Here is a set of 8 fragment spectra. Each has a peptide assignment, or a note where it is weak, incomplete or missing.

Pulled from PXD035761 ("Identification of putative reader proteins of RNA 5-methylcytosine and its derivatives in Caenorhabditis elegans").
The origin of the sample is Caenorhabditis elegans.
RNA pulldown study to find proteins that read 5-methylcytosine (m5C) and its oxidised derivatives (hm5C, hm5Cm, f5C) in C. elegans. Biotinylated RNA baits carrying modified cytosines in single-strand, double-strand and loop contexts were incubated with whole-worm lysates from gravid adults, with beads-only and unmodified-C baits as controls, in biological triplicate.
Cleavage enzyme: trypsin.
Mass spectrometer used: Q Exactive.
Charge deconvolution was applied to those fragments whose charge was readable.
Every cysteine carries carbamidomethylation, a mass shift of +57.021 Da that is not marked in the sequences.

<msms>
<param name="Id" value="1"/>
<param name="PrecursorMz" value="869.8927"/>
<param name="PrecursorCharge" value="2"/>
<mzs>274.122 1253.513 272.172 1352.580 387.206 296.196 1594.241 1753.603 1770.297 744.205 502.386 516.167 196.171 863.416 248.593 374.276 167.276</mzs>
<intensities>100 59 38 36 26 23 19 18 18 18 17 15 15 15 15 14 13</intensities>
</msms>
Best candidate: LCLVDENSEAGSSETK (confidence 0.60)
Peak annotations:
274.122	b2
387.206	b3
1253.513	y12
1352.580	y13

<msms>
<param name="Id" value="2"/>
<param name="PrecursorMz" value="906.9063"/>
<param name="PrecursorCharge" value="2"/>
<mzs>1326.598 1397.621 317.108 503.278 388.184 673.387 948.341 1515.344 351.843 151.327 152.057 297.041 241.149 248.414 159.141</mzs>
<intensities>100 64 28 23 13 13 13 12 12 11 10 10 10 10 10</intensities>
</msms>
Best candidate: GGSDVAGGCDTYAVQIDK (confidence 0.90)
Peak annotations:
317.108	b4
503.278	y4
673.387	y6
1326.598	y12
1397.621	y13

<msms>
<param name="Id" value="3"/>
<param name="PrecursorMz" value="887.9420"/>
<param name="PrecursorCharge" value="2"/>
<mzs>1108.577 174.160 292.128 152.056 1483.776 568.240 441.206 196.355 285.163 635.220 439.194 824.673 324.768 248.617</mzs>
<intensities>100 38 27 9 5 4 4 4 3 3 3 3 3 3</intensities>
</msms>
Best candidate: YQFEVPNQPEAPTVR (confidence 0.90)
Peak annotations:
292.128	b2
439.194	b3
568.240	b4
1108.577	y10
1483.776	y13

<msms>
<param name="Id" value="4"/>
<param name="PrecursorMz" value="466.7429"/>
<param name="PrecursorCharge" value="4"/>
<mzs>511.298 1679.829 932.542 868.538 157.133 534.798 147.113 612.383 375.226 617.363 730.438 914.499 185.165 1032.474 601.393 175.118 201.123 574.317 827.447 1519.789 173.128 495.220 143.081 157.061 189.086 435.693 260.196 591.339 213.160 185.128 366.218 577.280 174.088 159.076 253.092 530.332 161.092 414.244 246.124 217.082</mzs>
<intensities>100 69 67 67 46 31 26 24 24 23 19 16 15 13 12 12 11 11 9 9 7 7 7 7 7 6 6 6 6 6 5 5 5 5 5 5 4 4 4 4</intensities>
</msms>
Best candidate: ALCAVSREELSHPAAPR (confidence 0.90)
Peak annotations:
157.133	a2
175.118	y1
185.128	b2
414.244	y4
511.298	y5
1519.789	y14
1679.829	y15

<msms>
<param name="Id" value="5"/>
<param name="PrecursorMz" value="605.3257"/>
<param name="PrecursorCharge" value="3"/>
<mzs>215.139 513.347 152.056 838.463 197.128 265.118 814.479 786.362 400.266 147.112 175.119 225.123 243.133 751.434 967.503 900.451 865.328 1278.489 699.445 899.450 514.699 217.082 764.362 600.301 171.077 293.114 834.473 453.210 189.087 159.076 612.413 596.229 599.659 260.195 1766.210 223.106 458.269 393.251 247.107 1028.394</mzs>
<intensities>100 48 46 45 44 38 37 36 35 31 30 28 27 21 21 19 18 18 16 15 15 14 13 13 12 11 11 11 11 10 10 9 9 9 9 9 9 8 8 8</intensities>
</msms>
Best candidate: KGDGEIEGLTDSVLPRK (confidence 0.99)
Peak annotations:
147.112	y1
171.077	b4-NH3^2
400.266	y3
458.269	y8^2
513.347	y4
599.659	p-NH3^3
600.301	b6
612.413	y5
699.445	y6
786.362	b8
814.479	y7
899.450	b9

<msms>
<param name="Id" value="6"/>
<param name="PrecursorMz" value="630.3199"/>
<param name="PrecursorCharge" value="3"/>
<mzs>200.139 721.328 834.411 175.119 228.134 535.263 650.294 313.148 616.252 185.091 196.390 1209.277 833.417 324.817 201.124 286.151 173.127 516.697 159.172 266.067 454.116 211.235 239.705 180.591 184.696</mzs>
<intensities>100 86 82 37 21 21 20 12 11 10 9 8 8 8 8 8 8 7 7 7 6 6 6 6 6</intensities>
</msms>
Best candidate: NLPSQSESLVLADTMQR (confidence 0.90)
Peak annotations:
173.127	SL-CO internal
175.119	y1
185.091	PS internal
200.139	a2
201.124	SL internal
228.134	b2
286.151	y2-NH3
313.148	PSQ internal
535.263	y4
616.252	PSQSES internal
650.294	y5
721.328	y6
834.411	y7

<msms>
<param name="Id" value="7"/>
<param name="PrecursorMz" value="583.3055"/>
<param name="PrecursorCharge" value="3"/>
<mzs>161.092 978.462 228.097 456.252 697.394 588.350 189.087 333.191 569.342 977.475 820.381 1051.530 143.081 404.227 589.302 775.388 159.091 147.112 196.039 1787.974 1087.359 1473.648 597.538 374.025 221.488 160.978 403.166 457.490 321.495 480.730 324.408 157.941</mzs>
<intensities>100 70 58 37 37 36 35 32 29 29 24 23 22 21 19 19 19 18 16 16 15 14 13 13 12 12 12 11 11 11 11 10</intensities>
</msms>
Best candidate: RLEGLQFEVDEVWK (confidence 0.90)
Peak annotations:
147.112	y1
159.091	W immonium
333.191	y2
456.252	b4
569.342	b5
697.394	b6
775.388	y6
1051.530	y8

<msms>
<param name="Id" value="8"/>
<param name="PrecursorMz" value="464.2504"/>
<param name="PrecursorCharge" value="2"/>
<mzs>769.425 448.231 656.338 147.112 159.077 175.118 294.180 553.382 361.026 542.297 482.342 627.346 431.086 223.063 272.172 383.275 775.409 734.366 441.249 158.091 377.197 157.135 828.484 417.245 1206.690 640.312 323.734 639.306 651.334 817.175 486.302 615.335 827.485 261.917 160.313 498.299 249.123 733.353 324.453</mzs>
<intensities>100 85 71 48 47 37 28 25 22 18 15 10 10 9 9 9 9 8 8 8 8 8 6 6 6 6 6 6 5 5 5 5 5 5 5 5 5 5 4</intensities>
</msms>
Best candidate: SAINTFFK (confidence 0.99)
Peak annotations:
147.112	y1
159.077	b2
249.123	TF internal
294.180	y2
441.249	y3
542.297	y4
639.306	y5-NH3
656.338	y5
769.425	y6